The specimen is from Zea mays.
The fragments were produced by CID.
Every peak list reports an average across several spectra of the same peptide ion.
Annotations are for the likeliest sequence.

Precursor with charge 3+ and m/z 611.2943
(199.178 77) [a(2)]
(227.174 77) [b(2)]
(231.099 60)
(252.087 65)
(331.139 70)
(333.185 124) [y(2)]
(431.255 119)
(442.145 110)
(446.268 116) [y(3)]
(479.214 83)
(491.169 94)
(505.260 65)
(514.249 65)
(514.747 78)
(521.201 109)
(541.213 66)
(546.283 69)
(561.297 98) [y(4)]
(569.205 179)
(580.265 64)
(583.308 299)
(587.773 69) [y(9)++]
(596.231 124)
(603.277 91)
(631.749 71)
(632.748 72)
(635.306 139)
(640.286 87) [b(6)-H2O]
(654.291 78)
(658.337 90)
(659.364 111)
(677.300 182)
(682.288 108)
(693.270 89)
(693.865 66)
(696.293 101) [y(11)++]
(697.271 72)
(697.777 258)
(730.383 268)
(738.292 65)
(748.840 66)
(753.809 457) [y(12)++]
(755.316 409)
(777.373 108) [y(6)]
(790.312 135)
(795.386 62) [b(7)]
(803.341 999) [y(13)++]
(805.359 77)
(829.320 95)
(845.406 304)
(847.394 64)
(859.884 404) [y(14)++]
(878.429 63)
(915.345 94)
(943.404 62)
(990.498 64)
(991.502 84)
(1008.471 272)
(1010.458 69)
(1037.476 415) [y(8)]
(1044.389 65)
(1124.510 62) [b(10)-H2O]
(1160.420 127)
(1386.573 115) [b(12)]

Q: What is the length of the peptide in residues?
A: Number of residues: 15.

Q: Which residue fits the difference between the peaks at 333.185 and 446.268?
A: Delta = 113.083; match: leucine or isoleucine (L/I) (residue mass 113.084).

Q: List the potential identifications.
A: ILVDGC(+57.02)HPYSEDLWK, probability 99%

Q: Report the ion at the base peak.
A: Peak m/z 803.341 -> y(13)++: the last 13 residues (VDGCHPYSEDLWK), charge 2+.